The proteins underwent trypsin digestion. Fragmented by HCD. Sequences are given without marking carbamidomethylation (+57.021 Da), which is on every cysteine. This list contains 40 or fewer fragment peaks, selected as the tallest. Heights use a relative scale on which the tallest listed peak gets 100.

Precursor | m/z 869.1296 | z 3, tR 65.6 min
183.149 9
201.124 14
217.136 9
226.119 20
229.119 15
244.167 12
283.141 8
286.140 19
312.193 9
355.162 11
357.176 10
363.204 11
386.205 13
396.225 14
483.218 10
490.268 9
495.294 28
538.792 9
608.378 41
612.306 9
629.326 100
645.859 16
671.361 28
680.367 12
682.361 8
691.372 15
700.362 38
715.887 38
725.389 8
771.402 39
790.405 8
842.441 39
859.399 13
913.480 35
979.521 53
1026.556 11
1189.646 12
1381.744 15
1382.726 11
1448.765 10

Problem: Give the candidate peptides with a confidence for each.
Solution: PQGIVIGGQEPLTSAMLAAAAPQEQK
Conf.: near certain

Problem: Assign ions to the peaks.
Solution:
629.326,y5
700.362,y6 +A
771.402,y7 +A
386.205,y7++
842.441,y8 +A
913.480,y9 +A
1026.556,y10 +L
226.119,b2 +PQ
283.141,b3 +G
396.225,b4 +I
495.294,b5 +V
608.378,b6 +I
979.521,b10
1189.646,b12 +PL
1448.765,b15 +TSA
612.306,y5-NH3
682.361,y6-H2O
312.193,int. PLT
355.162,int. QEP
483.218,int. PQEQ

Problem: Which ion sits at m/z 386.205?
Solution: That's y7++ at m/z 386.205, in other words the last 7 residues (AAPQEQK), charge 2+.